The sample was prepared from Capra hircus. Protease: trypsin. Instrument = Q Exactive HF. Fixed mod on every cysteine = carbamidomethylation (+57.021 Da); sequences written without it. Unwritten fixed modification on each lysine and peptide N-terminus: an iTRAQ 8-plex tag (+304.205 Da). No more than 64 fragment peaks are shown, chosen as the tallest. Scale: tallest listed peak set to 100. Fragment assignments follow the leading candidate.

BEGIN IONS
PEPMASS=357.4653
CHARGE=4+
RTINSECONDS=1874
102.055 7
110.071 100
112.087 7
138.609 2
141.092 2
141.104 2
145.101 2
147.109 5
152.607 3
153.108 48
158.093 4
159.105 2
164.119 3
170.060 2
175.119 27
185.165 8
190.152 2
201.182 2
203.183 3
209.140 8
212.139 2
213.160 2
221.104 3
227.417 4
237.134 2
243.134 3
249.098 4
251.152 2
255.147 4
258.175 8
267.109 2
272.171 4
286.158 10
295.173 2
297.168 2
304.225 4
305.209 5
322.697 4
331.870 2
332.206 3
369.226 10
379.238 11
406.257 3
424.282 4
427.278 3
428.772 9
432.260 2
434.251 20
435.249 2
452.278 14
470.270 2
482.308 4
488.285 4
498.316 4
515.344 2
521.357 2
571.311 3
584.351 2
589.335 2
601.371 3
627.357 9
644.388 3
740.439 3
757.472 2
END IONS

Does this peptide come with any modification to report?
Nope.

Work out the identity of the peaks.
y1 +R (175.119) | y4 +ALR (515.344) | y4^2 (258.175) | y5 +E (644.388) | y5^2 (322.697) | y6 +I (757.472) | y6^2 (379.238) | y7^2 +V (428.772) | y8^3 +H (331.870) | b1 +E (434.251) | b2 +H (571.311) | b2^2 (286.158) | y1-NH3 (158.093) | y3-NH3 (427.278) | y4-NH3 (498.316) | y5-NH3 (627.357) | y6-NH3 (740.439) | a1 (406.257) | int VI-CO (185.165) | int HV-CO (209.140) | int VI (213.160) | int HV (237.134) | int IE (243.134) | int EALR (470.270) | E immonium (102.055) | H immonium (110.071) | R-NH3 immonium (112.087)

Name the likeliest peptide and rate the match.
1. EHVIEALRR - 99%

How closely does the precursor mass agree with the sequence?
theoretical_mz=357.4663; error=-2.7 ppm.

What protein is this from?
Ribosomal protein L10 like (RPL10L, A0A452DPE5), residues 146 to 154; the same sequence is also encoded elsewhere (other genes: 3).